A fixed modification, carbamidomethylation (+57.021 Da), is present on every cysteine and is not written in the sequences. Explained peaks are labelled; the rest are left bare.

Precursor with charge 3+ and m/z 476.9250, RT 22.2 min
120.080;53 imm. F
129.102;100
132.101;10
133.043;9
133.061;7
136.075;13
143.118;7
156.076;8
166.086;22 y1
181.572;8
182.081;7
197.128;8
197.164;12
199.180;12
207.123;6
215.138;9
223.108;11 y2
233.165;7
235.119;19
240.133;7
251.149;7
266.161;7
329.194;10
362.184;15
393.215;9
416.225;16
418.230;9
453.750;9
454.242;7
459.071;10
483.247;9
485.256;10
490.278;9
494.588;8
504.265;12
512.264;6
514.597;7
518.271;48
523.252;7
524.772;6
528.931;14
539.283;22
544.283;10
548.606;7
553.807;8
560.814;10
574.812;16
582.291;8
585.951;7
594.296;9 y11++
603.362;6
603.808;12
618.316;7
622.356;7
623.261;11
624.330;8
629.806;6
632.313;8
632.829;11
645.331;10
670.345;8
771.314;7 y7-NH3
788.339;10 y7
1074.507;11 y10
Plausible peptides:
- KLIASKANDHQGF: probable
PTMs: none | Formula: C63H101N19O19 | Precursor mass error: +0.7 ppm | Explained intensity: 16% | Bond coverage: 5 of 12 | Observed mass: 1427.753 Da | Specificity: one end was not made by the enzyme | Order taken from the database: K1-L2, A4-K6, A7-Q11

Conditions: Sample: Homo sapiens. Digested with chymotrypsin. Instrument used: Orbitrap Eclipse. Fragmentation used: HCD.